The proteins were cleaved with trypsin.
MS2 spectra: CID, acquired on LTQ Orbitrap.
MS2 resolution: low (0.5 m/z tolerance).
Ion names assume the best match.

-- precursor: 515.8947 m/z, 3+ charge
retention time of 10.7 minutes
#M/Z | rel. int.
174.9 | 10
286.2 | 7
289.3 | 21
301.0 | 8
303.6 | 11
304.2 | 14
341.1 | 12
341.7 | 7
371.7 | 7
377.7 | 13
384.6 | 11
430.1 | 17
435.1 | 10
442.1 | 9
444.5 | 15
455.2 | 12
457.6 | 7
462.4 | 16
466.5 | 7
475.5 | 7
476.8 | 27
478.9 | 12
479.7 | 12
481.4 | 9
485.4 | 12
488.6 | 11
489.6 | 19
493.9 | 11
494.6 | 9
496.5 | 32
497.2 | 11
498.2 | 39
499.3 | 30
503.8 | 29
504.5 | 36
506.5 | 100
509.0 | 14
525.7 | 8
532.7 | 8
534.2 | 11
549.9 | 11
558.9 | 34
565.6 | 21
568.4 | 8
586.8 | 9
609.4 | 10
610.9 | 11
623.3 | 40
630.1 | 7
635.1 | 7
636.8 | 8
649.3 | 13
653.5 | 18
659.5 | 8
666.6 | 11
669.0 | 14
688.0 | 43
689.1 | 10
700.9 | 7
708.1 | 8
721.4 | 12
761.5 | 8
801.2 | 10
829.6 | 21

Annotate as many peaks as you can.
497.2,y5
341.1,y7^2
384.6,y8^2
485.4,y10^2
558.9,y11^2
623.3,y12^2
688.0,y13^2
301.0,b3
430.1,b4

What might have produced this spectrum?
  GNEEFNSSSPHGAGR (confidence 99%)

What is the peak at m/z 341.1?
m/z: 341.1 | Ion: y7^2 | Description: the last 7 residues (SPHGAGR), charge 2+

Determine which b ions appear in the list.
b3 and b4.

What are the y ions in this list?
y5, y7, y8, y10, y11, y12 and y13.